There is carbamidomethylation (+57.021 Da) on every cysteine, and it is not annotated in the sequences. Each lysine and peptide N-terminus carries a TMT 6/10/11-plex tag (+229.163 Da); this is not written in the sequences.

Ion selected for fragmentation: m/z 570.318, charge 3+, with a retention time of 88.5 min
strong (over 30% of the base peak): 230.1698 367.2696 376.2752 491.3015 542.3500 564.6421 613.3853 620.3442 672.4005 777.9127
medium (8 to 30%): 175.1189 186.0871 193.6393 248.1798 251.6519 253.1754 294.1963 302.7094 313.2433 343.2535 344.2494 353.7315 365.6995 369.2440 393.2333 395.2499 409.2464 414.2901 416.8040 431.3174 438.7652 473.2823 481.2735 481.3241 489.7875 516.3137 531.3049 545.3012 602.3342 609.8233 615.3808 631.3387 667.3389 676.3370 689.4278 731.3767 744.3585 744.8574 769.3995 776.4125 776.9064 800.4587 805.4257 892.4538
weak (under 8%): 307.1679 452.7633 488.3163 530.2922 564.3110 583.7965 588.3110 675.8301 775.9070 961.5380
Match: RFVGQSGQEDK
Conf.: confident, 99%
Modified residues: only the fixed ones; Formula: C68[13C]8H123N19[15N]2O23; Explained intensity: 52%; Backbone bonds with an ion: 8 of 10; Protein: ATP-dependent RNA helicase DDX54 (DDX54, Q8TDD1); Residues: 738-748; Order not shown by the fragments: F2-G4
Ion assignments: internal-GQ at 186.0871; b1++ at 193.6393; intact tag at 230.1698; y4-H2O++ at 365.6995; y1 at 376.2752; b5++ at 409.2464; b6++ at 452.7633; b7++ at 481.2735; y2 at 491.3015; b2-NH3 at 516.3137; b8++ at 545.3012; precursor-H2O+++ at 564.3110; precursor-NH3+++ at 564.6421; y3-H2O at 602.3342; b9++ at 609.8233; b3-NH3 at 615.3808; y3 at 620.3442; b10++ at 667.3389; b4-NH3 at 672.4005; b4 at 689.4278; y4-NH3 at 731.3767; b5-NH3 at 800.4587; y5 at 805.4257; y6 at 892.4538; b7 at 961.5380

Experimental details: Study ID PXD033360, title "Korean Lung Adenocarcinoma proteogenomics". The sample under study is from Homo sapiens. Conditions of this sample: material: lung tissue; clinical group: never-smoker lung adenocarcinoma without EGFR or ALK alteration; extract: tryptic peptides, high-pH reversed-phase fraction, global proteome; fraction: 20. Protease for the digest: trypsin. Acquisition: HCD on Q Exactive.